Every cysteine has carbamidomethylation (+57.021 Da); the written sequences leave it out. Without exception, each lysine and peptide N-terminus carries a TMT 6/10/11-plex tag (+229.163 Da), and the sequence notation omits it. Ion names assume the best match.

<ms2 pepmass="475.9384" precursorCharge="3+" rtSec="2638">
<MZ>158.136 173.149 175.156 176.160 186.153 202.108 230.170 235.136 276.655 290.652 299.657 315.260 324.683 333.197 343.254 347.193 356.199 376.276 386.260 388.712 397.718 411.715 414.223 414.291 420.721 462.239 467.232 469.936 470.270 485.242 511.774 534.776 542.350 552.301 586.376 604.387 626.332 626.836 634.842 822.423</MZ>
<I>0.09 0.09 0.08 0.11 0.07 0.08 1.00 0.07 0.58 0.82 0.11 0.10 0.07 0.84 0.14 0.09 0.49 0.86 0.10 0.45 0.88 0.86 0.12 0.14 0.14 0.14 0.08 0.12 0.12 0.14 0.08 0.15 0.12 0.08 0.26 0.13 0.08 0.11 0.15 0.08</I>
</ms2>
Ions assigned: 376.276 is y1 | 604.387 is y3 | 343.254 is b1 | 414.291 is b2 | 542.350 is b3 | 822.423 is b5 | 586.376 is y3-H2O | 315.260 is a1 | 469.936 is p-H2O 3+ | 230.170 is whole tag | 470.270 is p-H2O 3+ isotope
Hits:
#1 IAQLEEVK with a calcium ion in place of two protons (+37.947 Da); the site is not settled, 90%
From protein: ATP synthase peripheral stalk subunit b, mitochondrial (Atp5pb, Q9CQQ7)
Taxon: Mus musculus
Precursor neutral mass: 1424.793 Da

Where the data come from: Origin (species): Mus musculus. Enzyme used for proteolysis: trypsin. Fragmentation was carried out by HCD, with Q Exactive as the instrument.